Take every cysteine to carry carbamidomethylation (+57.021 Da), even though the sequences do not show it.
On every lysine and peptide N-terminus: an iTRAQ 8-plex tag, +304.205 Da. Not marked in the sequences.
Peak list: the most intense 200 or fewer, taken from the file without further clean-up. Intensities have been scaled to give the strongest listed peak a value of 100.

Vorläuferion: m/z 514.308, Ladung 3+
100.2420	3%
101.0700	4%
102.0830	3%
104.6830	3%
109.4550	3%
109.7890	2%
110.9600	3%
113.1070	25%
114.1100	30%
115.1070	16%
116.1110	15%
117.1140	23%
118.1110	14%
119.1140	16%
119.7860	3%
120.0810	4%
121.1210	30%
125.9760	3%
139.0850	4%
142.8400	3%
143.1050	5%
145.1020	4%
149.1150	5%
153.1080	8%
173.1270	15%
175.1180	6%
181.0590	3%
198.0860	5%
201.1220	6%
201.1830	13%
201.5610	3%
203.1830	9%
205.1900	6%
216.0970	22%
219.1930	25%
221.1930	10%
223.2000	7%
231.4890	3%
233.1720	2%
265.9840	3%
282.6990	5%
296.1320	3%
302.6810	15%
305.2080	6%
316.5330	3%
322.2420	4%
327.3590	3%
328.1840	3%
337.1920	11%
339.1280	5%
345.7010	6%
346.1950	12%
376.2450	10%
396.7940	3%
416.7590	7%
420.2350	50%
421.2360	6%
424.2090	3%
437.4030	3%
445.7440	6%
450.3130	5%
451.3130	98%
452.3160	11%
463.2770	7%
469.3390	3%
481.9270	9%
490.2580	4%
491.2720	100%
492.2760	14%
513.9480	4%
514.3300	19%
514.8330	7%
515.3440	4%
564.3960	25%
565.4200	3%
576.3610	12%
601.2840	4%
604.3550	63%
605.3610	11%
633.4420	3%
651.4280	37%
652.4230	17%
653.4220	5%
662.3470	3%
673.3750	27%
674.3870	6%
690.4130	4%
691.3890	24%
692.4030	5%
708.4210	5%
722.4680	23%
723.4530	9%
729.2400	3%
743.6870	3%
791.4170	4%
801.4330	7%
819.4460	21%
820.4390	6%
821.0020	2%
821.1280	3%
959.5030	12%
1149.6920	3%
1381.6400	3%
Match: DALSQASLK
Probability: 99%
Alternatives: none
Mods: only the fixed ones
Chemical formula: C53[13C]14H117N17[15N]2O21
Share of listed intensity explained: 67%
Bonds covered: 8 of 8
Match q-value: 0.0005
Protein match: Molecular chaperone DnaK (PTTT1_LOCUS3338, A0A8J9T522)
Peak assignments:
m/z 101.0700: immonium Q
m/z 113.1070: reporter
m/z 114.1100: reporter
m/z 115.1070: reporter
m/z 116.1110: reporter
m/z 117.1140: reporter
m/z 118.1110: reporter
m/z 119.1140: reporter
m/z 121.1210: reporter
m/z 173.1270: internal-LS-CO
m/z 198.0860: internal-SQ-H2O
m/z 201.1220: internal-LS
m/z 216.0970: internal-SQ
m/z 282.6990: y2++
m/z 305.2080: whole tag
m/z 416.7590: y5-H2O++
m/z 420.2350: b1+
m/z 421.2360: b1+ isotope
m/z 451.3130: y1+
m/z 452.3160: y1+ isotope
m/z 463.2770: a2+
m/z 491.2720: b2+
m/z 492.2760: b2+ isotope
m/z 564.3960: y2+
m/z 576.3610: a3+
m/z 604.3550: b3+
m/z 605.3610: b3+ isotope
m/z 651.4280: y3+
m/z 673.3750: b4-H2O+
m/z 691.3890: b4+
m/z 722.4680: y4+
m/z 801.4330: b5-H2O+
m/z 819.4460: b5+
m/z 959.5030: b7-H2O+

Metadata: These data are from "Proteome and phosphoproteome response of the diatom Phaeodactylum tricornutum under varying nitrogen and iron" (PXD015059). The biological source of the sample is Phaeodactylum tricornutum. The sample was digested using trypsin. The experiment used LTQ Orbitrap Velos as its mass spectrometer.